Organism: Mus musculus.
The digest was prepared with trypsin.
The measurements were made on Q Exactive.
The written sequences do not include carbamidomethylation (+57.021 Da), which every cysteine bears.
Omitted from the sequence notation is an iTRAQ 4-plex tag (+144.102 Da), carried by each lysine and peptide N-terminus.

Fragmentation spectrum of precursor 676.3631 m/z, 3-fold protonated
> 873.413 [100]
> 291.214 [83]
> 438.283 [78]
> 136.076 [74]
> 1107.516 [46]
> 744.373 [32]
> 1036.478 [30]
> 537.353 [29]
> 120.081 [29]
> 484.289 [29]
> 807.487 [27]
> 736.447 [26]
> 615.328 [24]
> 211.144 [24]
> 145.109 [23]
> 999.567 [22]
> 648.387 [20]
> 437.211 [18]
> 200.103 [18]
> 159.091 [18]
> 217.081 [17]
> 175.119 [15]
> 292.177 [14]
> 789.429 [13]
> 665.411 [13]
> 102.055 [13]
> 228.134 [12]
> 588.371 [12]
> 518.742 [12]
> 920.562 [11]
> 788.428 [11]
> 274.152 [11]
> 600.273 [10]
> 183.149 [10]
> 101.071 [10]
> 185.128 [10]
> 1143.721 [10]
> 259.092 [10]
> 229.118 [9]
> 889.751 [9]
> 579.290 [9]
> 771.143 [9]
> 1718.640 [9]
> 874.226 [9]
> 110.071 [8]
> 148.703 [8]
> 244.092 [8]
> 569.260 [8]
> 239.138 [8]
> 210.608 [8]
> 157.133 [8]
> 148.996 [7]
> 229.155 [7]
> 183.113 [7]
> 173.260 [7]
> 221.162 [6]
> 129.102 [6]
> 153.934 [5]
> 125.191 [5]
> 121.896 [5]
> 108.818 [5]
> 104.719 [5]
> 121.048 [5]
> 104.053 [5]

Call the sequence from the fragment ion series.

Neutral precursor mass: 2026.067 Da, from m/z 676.3631 at charge 3+.

Beginning at water plus a proton (19.018), read the y ions from the C-terminus:
y1 291.214: +272.196 = K(+144.10)
y2 438.283: +147.069 = F
y3 537.353: +99.070 = V
y4 665.411: +128.058 = Q
y5 736.447: +71.036 = A
y6 807.487: +71.040 = A
y7 920.562: +113.075 = L/I
From the end of the y ladder to the whole peptide (MH+): 1106.51 = residues not identified by this step

Beginning at a proton (1.007), read the b ions from the N-terminus:
b1 274.152: +273.145 = E with the terminal +144.10
b3 484.289: +210.137 = a gap consistent with L/I + P
b4 615.328: +131.039 = M
b5 744.373: +129.045 = E
b6 873.413: +129.040 = E
b7 1036.478: +163.065 = Y
b8 1107.516: +71.038 = A

So far the sequence reads E[gap 210.137]MEEYALAAQVFK, with masses in place of the unread parts. Read L as L or I.

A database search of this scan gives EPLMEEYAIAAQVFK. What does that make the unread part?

The gap of 210.137 is PL, calculated 210.137.
Calculated mass 2026.069 Da; observed 2026.067 Da.

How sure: 0.99
Peak labels: Q immonium = 101.071, E immonium = 102.055, M immonium = 104.053, F immonium = 120.081, Y immonium = 136.076, intact tag = 145.109, internal-AI-CO = 157.133, internal-PL-CO = 183.149, internal-AI = 185.128, internal-AQ = 200.103, internal-PL = 211.144, internal-QV = 228.134, internal-EE = 259.092, b(1) = 274.152, y(1) = 291.214, y(2) = 438.283, b(3) = 484.289, y(3) = 537.353, internal-PLMEE = 600.273, b(4) = 615.328, y(4)-NH3 = 648.387, y(4) = 665.411, y(5) = 736.447, b(5) = 744.373, y(6) = 807.487, b(6) = 873.413, y(7) = 920.562, b(7) = 1036.478, b(8) = 1107.516